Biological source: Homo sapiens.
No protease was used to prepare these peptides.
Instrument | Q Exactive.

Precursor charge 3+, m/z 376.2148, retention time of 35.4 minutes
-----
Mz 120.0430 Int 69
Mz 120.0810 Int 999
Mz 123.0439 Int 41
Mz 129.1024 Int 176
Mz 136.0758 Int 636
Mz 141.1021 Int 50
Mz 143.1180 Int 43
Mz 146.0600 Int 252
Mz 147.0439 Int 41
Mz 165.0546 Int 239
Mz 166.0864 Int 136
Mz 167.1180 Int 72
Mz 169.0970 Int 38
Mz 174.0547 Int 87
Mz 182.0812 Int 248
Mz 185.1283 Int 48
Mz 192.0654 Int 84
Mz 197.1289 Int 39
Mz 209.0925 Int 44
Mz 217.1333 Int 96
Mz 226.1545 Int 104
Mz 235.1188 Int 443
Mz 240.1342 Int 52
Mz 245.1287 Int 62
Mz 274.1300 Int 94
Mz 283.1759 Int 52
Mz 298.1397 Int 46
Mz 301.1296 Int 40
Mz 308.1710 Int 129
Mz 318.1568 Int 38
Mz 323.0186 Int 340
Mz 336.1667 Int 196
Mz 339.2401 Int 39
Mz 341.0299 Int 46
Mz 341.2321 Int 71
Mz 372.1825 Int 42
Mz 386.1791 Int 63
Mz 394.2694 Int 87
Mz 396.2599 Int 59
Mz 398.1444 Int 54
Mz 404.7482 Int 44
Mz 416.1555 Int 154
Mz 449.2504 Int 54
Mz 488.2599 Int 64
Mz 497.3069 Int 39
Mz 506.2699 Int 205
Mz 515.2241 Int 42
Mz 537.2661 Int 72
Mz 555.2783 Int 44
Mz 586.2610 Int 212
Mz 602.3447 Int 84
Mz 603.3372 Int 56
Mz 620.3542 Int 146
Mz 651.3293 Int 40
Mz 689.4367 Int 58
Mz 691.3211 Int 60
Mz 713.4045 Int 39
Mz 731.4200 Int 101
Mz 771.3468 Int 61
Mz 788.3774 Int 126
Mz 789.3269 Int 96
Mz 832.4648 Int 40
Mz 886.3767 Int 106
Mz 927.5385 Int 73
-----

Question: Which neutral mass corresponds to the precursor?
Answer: By the relation M = (m/z − 1.00728) × 3, M is 1125.623 Da.

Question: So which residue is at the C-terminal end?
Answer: Y (tyrosine).

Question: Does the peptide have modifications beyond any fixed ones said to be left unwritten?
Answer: No, none.

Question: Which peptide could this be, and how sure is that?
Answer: HPTLGPKITY, confident, 99%

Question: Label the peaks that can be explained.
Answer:
- 136.08: Imm-Y
- 235.12: b2
- 182.08: y1
- 506.27: b5
- 336.17: b3
- 308.17: a3
- 731.42: b7
- 927.54: b9-H2O
- 488.26: b5-H2O
- 396.26: LGPK internal
- 449.25: b4
- 283.18: GPK internal
- 339.24: PKI internal
- 713.40: b7-H2O
- 318.16: b3-H2O

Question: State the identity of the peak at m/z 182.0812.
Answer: The signal at m/z 182.0812 is annotated y1: the last residue (Y), charge 1+.